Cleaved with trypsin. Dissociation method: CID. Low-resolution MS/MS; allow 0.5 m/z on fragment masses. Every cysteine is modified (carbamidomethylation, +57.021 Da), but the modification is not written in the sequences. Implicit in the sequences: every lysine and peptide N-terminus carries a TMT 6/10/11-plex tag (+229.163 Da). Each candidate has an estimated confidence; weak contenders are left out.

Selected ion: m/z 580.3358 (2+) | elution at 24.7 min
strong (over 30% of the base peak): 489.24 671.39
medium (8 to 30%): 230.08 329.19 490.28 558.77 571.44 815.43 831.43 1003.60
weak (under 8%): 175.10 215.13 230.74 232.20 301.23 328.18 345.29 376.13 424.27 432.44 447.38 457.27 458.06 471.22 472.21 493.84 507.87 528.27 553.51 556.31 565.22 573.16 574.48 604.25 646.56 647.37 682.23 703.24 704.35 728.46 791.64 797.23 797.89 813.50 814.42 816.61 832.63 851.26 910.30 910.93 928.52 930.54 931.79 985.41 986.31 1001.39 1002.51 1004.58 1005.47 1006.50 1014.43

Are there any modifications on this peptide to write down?
No, none to report.

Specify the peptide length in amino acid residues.
9 residues in total.

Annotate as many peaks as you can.
175.10 is y1 +R, 489.24 is y5, 604.25 is y6 +D, 703.24 is y7 +V, 831.43 is y8 +Q, 329.19 is b1 +V, 457.27 is b2 +Q, 556.31 is b3 +V, 671.39 is b4 +D, 728.46 is b5 +G, 815.43 is b6 +S, 928.52 is b7 +I, 985.41 is b8 +G, 215.13 is y2-17, 813.50 is y8-18, 814.42 is y8-17, 301.23 is a1, 571.44 is p-18^2, 490.28 is y5 M+1, 816.61 is b6 M+1, 986.31 is b8 M+1

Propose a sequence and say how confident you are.
VQVDGSIGR
Confidence: 0.99

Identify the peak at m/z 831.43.
The ion at m/z 831.43 is y8, corresponding to the last 8 residues (QVDGSIGR), charge 1+.